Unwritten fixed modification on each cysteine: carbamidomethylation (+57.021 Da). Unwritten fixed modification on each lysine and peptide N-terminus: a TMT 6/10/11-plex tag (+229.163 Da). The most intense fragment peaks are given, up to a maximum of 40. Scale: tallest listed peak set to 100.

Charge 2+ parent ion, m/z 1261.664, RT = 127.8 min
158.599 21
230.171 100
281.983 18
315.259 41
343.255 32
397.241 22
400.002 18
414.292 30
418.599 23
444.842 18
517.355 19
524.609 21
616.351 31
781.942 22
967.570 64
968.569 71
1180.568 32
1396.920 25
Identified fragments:
m/z 230.171: intact tag
m/z 315.259: a1
m/z 343.255: b1
m/z 414.292: b2
m/z 616.351: b4
m/z 967.570: y10
m/z 968.569: y10 isotope
m/z 1180.568: b9
Peptide: LASDSQFSDFLDGLGPAQLVGR (confidence 60%)
Observed mass: 2521.313 Da

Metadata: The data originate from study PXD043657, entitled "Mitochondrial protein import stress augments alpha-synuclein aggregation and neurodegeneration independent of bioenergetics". This sample is of Mus musculus origin. Experimental condition: material: spinal cord, Triton X-100 insoluble fraction; extract: 0.5% Triton X-100 insoluble fraction. Proteolysis: trypsin. These spectra were measured on Orbitrap Fusion Lumos.